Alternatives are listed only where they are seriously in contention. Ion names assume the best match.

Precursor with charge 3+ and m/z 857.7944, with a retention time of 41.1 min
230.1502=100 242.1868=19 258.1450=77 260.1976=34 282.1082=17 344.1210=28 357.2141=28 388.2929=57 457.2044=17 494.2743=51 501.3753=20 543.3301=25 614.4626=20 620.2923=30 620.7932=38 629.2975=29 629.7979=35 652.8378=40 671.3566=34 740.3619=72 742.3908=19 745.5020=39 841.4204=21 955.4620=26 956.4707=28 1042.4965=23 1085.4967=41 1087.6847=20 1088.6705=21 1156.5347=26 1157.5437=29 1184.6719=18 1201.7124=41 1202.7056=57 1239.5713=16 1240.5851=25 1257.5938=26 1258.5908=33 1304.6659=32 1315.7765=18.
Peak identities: a2 at 230.1502, b2 at 258.1450, y10+i at 1202.7056, y3 at 388.2929, b4 at 494.2743, y10 at 1201.7124, y6 at 745.5020, b11-NH3^2 at 620.7932, b11^2+i at 629.7979, y2 at 260.1976, b11+i at 1258.5908, b11-H2O^2 at 620.2923, b10+i at 1157.5437, b11^2 at 629.2975, b3 at 357.2141, b8+i at 956.4707, internal-NND at 344.1210, b8 at 955.4620, b10 at 1156.5347, b11 at 1257.5938, b9 at 1042.4965, b7 at 841.4204, y4 at 501.3753, y5 at 614.4626, y2-H2O at 242.1868, y10-NH3 at 1184.6719, internal-LNND at 457.2044, b11-H2O at 1239.5713
Likeliest peptide: (cam)-SIVHPSYNSNTLNNDIMLIKLK - 70%

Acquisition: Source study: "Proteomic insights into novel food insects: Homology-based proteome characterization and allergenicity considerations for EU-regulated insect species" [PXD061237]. Six edible insect species were profiled by nanoflow LC-MS/MS to build homology-based protein databases and detect allergens. The design compares species rather than treatments. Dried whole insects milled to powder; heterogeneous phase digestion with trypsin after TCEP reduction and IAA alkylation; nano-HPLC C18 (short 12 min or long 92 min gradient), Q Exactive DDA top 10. Conditions of this sample: material: dried whole insect powder. Peptides were produced with trypsin as the protease. Source instrument: Q Exactive HF.